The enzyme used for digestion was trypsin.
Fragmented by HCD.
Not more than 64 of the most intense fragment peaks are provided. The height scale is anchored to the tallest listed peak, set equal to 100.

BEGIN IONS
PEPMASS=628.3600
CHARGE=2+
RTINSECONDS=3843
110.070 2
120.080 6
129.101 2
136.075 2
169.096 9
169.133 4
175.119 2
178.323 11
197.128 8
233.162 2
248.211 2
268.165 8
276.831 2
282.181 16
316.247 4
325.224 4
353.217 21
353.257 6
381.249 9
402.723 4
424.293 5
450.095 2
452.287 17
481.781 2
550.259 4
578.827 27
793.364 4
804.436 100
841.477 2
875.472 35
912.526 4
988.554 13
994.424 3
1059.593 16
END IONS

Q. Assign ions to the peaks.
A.
m/z 175.119: y1 +R
m/z 804.436: y7
m/z 402.723: y7(2+)
m/z 875.472: y8 +A
m/z 988.554: y9 +L
m/z 1059.593: y10 +A
m/z 578.827: y11(2+) +P
m/z 197.128: b2 +VP
m/z 268.165: b3 +A
m/z 381.249: b4 +L
m/z 452.287: b5 +A
m/z 169.133: a2
m/z 353.257: a4
m/z 424.293: a5
m/z 169.096: internal PA
m/z 282.181: internal PAL
m/z 353.217: internal PALA
m/z 120.080: imm(F)

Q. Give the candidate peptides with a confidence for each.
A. VPALAPFVSQAR, probability 99%

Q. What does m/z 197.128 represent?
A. Peak at m/z 197.128, assigned b2: the first 2 residues (VP), charge 1+.

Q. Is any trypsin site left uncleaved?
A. No site was missed.

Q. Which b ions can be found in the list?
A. b2, b3, b4 and b5.

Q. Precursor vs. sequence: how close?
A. Expected m/z 628.3615; deviation -2.4 ppm.